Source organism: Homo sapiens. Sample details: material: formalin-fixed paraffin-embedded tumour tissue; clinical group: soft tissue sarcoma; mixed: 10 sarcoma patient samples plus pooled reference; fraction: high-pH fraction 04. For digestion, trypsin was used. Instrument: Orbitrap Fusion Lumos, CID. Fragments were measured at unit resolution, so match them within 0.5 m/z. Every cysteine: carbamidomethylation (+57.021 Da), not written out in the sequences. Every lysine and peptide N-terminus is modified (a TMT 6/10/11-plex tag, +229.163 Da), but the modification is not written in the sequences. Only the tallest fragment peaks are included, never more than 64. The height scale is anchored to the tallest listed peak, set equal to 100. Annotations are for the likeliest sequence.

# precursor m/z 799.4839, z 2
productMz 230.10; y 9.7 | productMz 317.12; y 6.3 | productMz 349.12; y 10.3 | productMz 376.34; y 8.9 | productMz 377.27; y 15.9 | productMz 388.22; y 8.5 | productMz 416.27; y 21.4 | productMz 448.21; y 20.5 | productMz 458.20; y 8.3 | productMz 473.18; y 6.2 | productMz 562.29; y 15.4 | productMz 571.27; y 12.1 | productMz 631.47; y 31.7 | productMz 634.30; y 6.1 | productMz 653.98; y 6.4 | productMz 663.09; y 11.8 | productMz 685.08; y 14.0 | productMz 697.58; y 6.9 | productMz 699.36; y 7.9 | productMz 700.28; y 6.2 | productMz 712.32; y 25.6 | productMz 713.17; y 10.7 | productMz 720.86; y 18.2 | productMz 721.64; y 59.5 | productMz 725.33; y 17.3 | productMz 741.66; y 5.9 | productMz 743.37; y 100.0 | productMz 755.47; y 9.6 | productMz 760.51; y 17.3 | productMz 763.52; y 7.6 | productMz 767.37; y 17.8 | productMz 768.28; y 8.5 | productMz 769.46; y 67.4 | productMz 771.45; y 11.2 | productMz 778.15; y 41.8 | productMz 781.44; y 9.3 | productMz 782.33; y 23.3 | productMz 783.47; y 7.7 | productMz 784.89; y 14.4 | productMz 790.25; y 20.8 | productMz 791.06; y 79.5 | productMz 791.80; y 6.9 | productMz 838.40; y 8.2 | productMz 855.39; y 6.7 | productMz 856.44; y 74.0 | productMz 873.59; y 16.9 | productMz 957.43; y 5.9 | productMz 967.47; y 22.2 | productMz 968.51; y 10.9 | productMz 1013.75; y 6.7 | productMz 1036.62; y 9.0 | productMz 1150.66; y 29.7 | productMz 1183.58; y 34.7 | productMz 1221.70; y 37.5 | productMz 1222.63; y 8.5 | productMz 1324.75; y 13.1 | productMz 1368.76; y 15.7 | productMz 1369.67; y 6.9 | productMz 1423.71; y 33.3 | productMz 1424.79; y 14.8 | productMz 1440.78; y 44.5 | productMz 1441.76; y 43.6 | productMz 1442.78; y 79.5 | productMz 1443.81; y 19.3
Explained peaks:
y_3 +KVR: 631.47
y_4 +E: 760.51
y_5 +I: 873.59
y_6 +Y: 1036.62
y_7 +N: 1150.66
y_8 +A: 1221.70
b_1 +F: 377.27
b_2 +A: 448.21
b_3 +N: 562.29
b_4 +Y: 725.33
b_5 +I: 838.40
b_6 +E: 967.47
b_7 +K: 1324.75
b_7^2: 663.09
b_8 +V: 1423.71
y_5-18: 855.39
b_7-18^2: 653.98
a_1: 349.12
precursor-18^2: 790.25
b_6 M+1: 968.51
y_8 M+1: 1222.63
b_8 M+1: 1424.79
Candidate: FANYIEKVR [near certain]
Mods: only the fixed ones
Formula: C69[13C]8H122N16[15N]2O18
Theoretical neutral mass: 1596.9394 Da
Precursor mass error: +8.7 ppm
Intensity explained: 28%
Bond coverage: 8 of 8
Source protein: Desmin (DES, P17661)
Organism: Homo sapiens
Neutral mass: 1596.953 Da
Residues the ladder does not order: none